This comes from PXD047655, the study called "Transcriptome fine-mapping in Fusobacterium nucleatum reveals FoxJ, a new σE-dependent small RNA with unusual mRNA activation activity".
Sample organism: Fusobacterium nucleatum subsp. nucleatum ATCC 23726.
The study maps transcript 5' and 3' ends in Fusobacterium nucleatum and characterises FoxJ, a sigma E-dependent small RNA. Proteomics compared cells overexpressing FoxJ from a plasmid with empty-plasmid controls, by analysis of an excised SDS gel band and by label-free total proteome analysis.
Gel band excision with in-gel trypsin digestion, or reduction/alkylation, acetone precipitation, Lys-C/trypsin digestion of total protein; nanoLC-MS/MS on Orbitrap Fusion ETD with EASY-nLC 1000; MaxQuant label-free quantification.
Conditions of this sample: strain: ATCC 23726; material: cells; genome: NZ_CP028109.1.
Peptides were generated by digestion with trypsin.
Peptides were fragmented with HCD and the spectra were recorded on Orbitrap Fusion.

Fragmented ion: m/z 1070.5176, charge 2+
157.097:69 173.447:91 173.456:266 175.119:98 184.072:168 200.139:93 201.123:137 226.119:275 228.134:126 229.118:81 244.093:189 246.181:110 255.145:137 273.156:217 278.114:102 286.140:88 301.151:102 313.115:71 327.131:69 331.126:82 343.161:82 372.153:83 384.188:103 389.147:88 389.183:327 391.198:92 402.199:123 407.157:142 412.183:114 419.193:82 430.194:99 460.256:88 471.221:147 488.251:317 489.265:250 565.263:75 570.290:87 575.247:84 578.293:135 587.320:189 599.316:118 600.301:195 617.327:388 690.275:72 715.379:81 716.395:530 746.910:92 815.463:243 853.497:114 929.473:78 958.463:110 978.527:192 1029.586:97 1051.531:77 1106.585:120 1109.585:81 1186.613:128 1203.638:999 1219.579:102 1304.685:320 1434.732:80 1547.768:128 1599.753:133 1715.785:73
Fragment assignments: 246.18 = y2; 489.27 = y4; 617.33 = y5; 716.40 = y6; 815.46 = y7; 978.53 = y8; 1106.59 = y9; 1203.64 = y10; 1304.69 = y11; 1547.77 = y13; 301.15 = b4; 430.19 = b5; 599.32 = y5-H2O; 600.30 = y5-NH3; 1186.61 = y10-NH3; 184.07 = b3-H2O; 412.18 = b5-H2O; 575.25 = b6-H2O; 690.28 = b7-NH3; 273.16 = a4; 402.20 = a5; 157.10 = internal-GV; 200.14 = internal-VQ-CO; 201.12 = internal-VE-CO; 226.12 = internal-PQ; 228.13 = internal-VQ; 229.12 = internal-VE; 244.09 = internal-NE; 278.11 = internal-YN; 286.14 = internal-GVE; 343.16 = internal-NEV; 372.15 = internal-QNE; 389.15 = internal-EYN-H2O; 389.18 = internal-PQY; 391.20 = internal-QYV; 407.16 = internal-EYN; 471.22 = internal-VQNE; 488.25 = internal-PQYV; 587.32 = internal-PQYVV; 715.38 = internal-PQYVVQ
Plausible peptides:
- GSGVEYNETPQYVVQNEVK [0.99]
Mods: none; Chemical formula: C93H142N24O34; Calculated mass: 2139.0120 Da; Precursor mass error: +4.0 ppm; Protein: Hep/Hag repeat protein (HMPREF0397_0591, D5RBK6); Position in protein: 544-562; Measured neutral mass: 2139.021 Da